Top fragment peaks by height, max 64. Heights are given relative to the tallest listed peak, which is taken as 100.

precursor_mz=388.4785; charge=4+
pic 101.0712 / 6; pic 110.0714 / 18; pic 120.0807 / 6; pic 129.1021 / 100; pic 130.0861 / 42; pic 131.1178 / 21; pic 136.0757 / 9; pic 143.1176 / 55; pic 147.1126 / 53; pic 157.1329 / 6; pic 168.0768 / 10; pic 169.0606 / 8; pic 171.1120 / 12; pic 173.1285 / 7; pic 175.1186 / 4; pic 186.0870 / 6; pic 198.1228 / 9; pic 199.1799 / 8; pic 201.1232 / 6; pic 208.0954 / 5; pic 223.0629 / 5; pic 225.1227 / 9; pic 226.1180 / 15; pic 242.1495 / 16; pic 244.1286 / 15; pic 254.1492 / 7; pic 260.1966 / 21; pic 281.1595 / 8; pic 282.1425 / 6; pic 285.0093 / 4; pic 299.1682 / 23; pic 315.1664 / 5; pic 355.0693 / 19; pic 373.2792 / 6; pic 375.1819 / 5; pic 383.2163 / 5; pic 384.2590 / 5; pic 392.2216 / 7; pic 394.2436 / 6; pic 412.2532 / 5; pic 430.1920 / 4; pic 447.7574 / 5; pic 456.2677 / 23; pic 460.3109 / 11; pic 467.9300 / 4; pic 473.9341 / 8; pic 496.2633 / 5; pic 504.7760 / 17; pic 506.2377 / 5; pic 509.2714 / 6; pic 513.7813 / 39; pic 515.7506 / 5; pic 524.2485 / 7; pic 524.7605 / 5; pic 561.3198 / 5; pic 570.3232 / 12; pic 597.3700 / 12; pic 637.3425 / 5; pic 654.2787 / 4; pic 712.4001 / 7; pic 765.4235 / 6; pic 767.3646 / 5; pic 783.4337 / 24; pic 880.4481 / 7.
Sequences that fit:
#1 IQGLLDKADHSLLK	99%
Mods: none | Elemental formula: C69H119N19O21 | Observed mass: 1549.885 Da | Order not fixed by the main ion series: I1-Q2
Peak assignments:
y1 147.1126
y2 260.1966
y3 373.2792
y4 460.3109
y5 597.3700
y6 712.4001
y7 783.4337
y7++ 392.2216
y8++ 456.2677
y9++ 513.7813
y10++ 570.3232
b2 242.1495
b3 299.1682
b4 412.2532
y1-H2O 129.1021
y1-NH3 130.0861
y7-H2O 765.4235
y7-H2O++ 383.2163
y8-NH3++ 447.7574
y9-H2O++ 504.7760
y10-H2O++ 561.3198
b2-NH3 225.1227
b3-H2O 281.1595
b3-NH3 282.1425
b4-H2O 394.2436
b12-H2O++ 637.3425
a4 384.2590
int GL-CO 143.1176
int GL 171.1120
int SL-CO 173.1285
int QG 186.0870
int SL 201.1232
int DK 244.1286
int DKA 315.1664
int DKAD 430.1920
imm(Q) 101.0712
imm(H) 110.0714

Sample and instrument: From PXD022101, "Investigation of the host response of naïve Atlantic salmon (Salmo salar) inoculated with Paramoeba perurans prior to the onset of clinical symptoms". Sampled organism(s): Salmo salar. Sample details: material: blood serum. Protein cleavage by trypsin. Instrument: Q Exactive, HCD.